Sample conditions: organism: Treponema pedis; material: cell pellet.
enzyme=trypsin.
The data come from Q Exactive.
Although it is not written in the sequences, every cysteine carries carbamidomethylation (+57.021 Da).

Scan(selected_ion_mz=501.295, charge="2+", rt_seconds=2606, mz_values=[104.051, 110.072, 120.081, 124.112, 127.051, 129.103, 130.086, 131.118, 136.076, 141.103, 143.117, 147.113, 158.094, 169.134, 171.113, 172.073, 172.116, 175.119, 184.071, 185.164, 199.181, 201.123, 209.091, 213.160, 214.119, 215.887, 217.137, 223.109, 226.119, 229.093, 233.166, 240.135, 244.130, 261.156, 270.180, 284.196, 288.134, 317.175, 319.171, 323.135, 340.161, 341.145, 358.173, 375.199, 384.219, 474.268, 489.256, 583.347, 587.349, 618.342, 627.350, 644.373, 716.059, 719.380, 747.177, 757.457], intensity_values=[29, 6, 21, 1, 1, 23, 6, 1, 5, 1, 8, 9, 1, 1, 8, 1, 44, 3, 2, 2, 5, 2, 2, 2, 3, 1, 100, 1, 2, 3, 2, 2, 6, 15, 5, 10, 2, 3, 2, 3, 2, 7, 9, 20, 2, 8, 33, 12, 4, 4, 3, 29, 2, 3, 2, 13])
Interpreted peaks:
147.113 y1 +K
261.156 y2 +N
375.199 y3 +N
474.268 y4 +V
587.349 y5 +L
644.373 y6 +G
757.457 y7 +I
129.103 y1-H2O
130.086 y1-NH3
244.130 y2-NH3
358.173 y3-NH3
627.350 y6-NH3
217.137 a2
143.117 int(IG-CO)
171.113 int(IG)
185.164 int(LV-CO)
213.160 int(LV)
214.119 int(VN)
229.093 int(NN)
270.180 int(GLV)
284.196 int(LIG)
104.051 imm. M
Matches:
- MLIGLVNNK, 0.99
PTMs: none | Molecular formula: C44H80N12O12S | Calculated mass: 1000.5739 Da | Matched intensity: 63% | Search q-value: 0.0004 | Precursor neutral mass: 1000.575 Da | Residues whose order the peaks leave open: M1-L2